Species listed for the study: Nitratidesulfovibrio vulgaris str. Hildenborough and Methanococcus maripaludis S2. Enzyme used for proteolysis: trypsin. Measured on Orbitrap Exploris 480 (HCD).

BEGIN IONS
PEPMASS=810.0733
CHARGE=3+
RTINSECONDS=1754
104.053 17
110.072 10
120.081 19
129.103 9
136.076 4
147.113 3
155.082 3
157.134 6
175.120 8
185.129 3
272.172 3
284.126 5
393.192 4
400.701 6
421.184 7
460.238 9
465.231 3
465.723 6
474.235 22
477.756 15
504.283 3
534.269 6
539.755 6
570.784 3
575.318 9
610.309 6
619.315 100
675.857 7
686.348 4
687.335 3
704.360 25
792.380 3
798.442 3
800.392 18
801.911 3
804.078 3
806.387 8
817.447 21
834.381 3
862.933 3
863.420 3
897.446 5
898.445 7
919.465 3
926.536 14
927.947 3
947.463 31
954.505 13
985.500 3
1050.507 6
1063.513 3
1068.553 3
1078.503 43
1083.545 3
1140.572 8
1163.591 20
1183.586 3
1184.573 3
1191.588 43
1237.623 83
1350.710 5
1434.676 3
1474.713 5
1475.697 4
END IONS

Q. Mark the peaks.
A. 175.12 -> y1, 504.28 -> y4, 575.32 -> y5, 704.36 -> y6, 817.45 -> y7, 954.51 -> y8, 477.76 -> y8++, 1083.55 -> y9, 1140.57 -> y10, 570.78 -> y10++, 1237.62 -> y11, 619.32 -> y11++, 1350.71 -> y12, 675.86 -> y12++, 686.35 -> b6, 800.39 -> b7, 400.70 -> b7++, 947.46 -> b8, 474.24 -> b8++, 1078.50 -> b9, 539.76 -> b9++, 1191.59 -> b10, 1474.71 -> b13, 806.39 -> b14++, 862.93 -> b15++, 687.34 -> y6-NH3, 610.31 -> y11-H2O++, 863.42 -> y15-NH3++, 919.47 -> y16-H2O++, 465.23 -> b8-H2O++, 465.72 -> b8-NH3++, 1050.51 -> a9, 1163.59 -> a10, 155.08 -> internal-PG, 284.13 -> internal-PGE, 421.18 -> internal-PGEH, 534.27 -> internal-PGEHI, 104.05 -> immonium M, 110.07 -> immonium H, 120.08 -> immonium F

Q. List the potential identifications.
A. TERGEINFMIPGEHIEATVER 0.99

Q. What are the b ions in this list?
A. b6, b7, b8, b9, b10, b13, b14 and b15.

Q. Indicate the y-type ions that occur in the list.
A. y1, y4, y5, y6, y7, y8, y9, y10, y11 and y12.

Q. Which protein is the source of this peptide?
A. DUF169 domain-containing protein (DVU_0186, Q72FM7, Nitratidesulfovibrio vulgaris), residues 201 to 221.

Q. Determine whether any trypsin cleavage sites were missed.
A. 1, namely after R3.